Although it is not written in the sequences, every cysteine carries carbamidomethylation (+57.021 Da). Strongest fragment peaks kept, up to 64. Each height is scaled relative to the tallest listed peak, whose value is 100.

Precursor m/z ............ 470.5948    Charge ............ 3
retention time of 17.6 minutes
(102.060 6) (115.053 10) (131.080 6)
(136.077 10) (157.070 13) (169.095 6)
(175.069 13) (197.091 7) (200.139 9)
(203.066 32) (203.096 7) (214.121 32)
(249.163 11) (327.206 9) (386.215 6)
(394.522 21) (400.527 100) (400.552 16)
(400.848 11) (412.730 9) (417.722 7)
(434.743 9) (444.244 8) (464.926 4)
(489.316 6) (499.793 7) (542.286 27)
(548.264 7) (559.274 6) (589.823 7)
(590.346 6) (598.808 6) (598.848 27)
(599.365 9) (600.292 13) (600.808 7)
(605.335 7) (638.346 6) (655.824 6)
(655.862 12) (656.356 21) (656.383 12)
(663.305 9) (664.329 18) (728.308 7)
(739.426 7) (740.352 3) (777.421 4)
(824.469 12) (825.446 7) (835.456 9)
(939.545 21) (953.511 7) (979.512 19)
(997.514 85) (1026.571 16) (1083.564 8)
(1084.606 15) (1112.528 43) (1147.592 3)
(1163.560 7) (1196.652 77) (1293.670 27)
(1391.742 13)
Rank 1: VNLGTTPHTLTQK 0.95
Intensity explained: 27%
Bonds covered: 6 of 12
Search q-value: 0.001
Precursor neutral mass: 1408.763 Da
Residues the ladder does not order: P7-H8, T9-K13
Labelled peaks: y11 (1196.652); b2 (214.121); y12-NH3 (1293.670); y10++ (542.286); y9 (1026.571); y7 (824.469); y12++ (655.862); b3 (327.206); y7++ (412.730); y10 (1083.564); int(TLTQ) (444.244); b2-NH3 (197.091); y11-H2O++ (589.823); y5 (590.346); prec-NH3+++ (464.926)

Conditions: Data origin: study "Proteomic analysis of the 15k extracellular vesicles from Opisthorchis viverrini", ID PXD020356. Source organism: Opisthorchis viverrini. The sample: material: extracellular vesicles pelleting at 15,000 g (microvesicles); extract: EV cargo (luminal) proteins. Proteolytic enzyme: trypsin. Spectrometer: TripleTOF 6600.